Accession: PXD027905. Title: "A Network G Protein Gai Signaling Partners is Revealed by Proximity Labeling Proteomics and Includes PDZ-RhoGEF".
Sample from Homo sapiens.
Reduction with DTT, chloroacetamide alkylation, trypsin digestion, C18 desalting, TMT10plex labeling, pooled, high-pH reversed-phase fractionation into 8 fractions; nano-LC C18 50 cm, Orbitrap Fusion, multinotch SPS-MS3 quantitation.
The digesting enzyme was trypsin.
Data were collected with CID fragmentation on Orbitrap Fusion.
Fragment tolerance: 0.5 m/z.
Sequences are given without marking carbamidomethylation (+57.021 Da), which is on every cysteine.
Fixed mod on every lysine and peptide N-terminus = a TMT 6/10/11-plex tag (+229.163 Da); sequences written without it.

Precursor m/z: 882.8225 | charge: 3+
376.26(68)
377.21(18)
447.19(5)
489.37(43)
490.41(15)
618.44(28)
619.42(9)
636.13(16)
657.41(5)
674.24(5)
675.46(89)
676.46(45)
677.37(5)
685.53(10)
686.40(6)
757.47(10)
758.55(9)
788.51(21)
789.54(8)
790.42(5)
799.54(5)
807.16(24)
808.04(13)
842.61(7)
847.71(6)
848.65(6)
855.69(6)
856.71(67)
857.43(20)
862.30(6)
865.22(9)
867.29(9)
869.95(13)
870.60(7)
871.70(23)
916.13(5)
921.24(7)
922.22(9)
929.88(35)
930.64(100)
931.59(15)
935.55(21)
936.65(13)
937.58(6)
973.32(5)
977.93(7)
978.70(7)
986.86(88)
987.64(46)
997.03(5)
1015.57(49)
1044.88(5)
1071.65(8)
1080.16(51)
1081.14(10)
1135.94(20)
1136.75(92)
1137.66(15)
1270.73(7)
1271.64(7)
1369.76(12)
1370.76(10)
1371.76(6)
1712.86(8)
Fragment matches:
376.26	y1
489.37	y2
618.44	y3
675.46	y4
788.51	y5
935.55	y6
757.47	b4
1270.73	b9
636.13	b9++
1369.76	b10
685.53	b10++
807.16	b12++
856.71	b13++
929.88	b14++
986.86	b15++
1135.94	b18++
657.41	y4-H2O
921.24	b14-H2O++
377.21	y1 isotope
490.41	y2 isotope
619.42	y3 isotope
676.46	y4 isotope
789.54	y5 isotope
936.65	y6 isotope
1370.76	b10 isotope
Candidates:
- IDLWNN(+0.98)GNLVQDVFLGEIK: tentative, 55%
- IDLWNNGN(+0.98)LVQDVFLGEIK: speculative, 30%
From protein: Ras GTPase-activating protein 2 (RASA2, Q15283)
Species: Homo sapiens